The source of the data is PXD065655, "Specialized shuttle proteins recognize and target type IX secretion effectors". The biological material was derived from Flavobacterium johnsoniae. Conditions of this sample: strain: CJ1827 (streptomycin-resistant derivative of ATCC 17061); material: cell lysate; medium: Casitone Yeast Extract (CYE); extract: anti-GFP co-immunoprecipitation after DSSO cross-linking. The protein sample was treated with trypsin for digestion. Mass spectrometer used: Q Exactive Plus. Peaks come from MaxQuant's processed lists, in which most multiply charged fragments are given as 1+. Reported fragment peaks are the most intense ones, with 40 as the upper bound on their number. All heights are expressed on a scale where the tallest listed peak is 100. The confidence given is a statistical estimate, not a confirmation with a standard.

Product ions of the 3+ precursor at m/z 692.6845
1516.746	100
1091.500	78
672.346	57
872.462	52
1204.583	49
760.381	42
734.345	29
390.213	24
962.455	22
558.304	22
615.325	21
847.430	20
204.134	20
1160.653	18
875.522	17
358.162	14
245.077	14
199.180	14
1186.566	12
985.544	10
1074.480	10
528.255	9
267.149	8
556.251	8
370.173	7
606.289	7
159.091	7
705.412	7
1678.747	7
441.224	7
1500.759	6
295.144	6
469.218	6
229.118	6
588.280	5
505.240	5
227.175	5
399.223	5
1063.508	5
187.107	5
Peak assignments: no assignments
Matches: no peptide assigned
Observed mass: 2075.032 Da